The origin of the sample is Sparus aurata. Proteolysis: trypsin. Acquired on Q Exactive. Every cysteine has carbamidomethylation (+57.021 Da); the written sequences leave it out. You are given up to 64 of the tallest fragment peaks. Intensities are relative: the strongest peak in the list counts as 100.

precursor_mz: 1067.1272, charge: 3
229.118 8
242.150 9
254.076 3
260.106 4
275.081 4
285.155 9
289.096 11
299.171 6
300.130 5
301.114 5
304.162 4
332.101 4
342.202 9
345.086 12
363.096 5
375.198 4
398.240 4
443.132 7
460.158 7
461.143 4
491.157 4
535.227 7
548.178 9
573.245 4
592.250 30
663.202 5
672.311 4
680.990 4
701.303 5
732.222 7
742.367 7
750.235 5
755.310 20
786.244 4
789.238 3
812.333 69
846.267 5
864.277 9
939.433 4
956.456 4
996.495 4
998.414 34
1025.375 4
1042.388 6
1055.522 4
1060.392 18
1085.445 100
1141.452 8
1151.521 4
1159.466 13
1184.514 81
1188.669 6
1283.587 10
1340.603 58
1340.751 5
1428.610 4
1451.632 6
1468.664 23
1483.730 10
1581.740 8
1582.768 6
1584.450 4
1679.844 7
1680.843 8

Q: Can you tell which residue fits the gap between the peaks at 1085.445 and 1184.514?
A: Taking the difference yields 99.069, in agreement with valine (V), residue mass 99.068.

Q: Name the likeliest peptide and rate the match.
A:
1. DSCQGDSGGPVVCNGQLQGVVSWGYGCAER - firm, 99%

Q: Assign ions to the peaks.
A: 242.15 is internal QL | 260.11 is internal VC | 275.08 is internal CN | 285.16 is internal QGV | 289.10 is internal CQ | 299.17 is internal GQL | 300.13 is internal NGQ | 301.11 is internal QGD | 304.16 is y2 | 332.10 is internal CNG | 345.09 is b3-H2O | 363.10 is b3 | 375.20 is y3 | 398.24 is internal LQGV | 460.16 is internal CNGQ | 461.14 is internal CQGD | 491.16 is b4 | 535.23 is y4 | 548.18 is b5 | 592.25 is y5 | 663.20 is b6 | 732.22 is b7-H2O | 750.24 is b7 | 755.31 is y6 | 789.24 is b8-H2O | 812.33 is y7 | 846.27 is b9-H2O | 864.28 is b9 | 998.41 is y8 | 1042.39 is b11-H2O | 1060.39 is b11 | 1085.45 is y9 | 1141.45 is b12-H2O | 1159.47 is b12 | 1184.51 is y10 | 1283.59 is y11 | 1340.60 is y12 | 1451.63 is y13-NH3 | 1468.66 is y13 | 1581.74 is y14

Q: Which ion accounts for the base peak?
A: m/z 1085.445 is identified as y9, representing the last 9 residues (SWGYGCAER), charge 1+.